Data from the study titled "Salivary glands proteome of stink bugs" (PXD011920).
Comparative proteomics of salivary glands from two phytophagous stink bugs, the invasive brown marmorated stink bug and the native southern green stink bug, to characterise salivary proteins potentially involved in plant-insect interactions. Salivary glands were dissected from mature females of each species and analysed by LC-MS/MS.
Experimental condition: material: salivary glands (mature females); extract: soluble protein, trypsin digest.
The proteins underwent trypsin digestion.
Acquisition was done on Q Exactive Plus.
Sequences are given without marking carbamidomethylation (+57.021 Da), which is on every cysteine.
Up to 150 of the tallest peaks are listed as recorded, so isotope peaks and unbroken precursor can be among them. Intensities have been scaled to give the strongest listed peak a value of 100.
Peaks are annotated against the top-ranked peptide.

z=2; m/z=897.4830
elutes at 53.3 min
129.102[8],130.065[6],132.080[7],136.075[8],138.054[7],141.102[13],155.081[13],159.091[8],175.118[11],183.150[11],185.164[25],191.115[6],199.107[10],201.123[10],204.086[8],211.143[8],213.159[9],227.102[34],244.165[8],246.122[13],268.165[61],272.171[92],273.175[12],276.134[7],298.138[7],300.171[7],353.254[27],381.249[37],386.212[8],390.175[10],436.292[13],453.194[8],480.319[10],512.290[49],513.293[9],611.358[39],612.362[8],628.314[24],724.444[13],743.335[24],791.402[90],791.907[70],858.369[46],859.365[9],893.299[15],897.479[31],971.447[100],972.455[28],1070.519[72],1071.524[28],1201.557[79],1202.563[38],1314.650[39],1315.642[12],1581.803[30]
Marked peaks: 175.118 y1, 272.171 y2, 386.212 y3, 628.314 y5, 743.335 y6, 858.369 y7, 971.447 y8, 1070.519 y9, 1201.557 y10, 1314.650 y11, 1581.803 y14, 791.402 y14 2+, 213.159 b2, 480.319 b5, 724.444 b7, 185.164 a2, 897.479 parent 2+, 155.081 int. PG, 183.150 int. IP-CO, 211.143 int. IP, 268.165 int. IPG, 381.249 int. IPGL, 512.290 int. PGLLM, 611.358 int. PGLLMV, 273.175 y2 isotope, 513.293 int. PGLLM isotope, 612.362 int. PGLLMV isotope, 791.907 y14 2+ isotope, 859.365 y7 isotope, 972.455 y8 isotope, 1071.524 y9 isotope, 1202.563 y10 isotope
Suggested sequence: VIPGLLMVLDDNQNPR (99%)
Modifications: none
Calculated monoisotopic mass: 1792.9506 Da
Precursor error: +0.5 ppm
Observed mass: 1792.951 Da